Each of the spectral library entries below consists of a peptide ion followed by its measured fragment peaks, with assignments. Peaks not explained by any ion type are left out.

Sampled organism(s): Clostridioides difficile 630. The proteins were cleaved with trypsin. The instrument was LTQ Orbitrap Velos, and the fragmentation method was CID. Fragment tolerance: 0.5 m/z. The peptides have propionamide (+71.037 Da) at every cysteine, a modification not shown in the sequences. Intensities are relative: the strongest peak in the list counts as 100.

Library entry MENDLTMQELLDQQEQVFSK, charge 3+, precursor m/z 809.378
(381.19 24) y3
(480.39 20) y4
(608.41 15) y5
(611.54 14) y10²⁺
(668.17 14) y11²⁺
(704.33 20) b6
(737.48 23) y6
(796.44 17) y13²⁺
(845.55 15) b14²⁺
(865.64 19) y7
(912.53 17) y15²⁺
(1023.67 100) b17²⁺
(1092.52 25) b9
(1097.21 49) b18²⁺
(1108.51 30) y9
(1109.58 12) y9 M+1
(1131.76 13) b19-H2O²⁺
(1140.71 19) b19²⁺
(1205.59 29) b10
(1318.60 18) b11
Confidence in the match: 0.99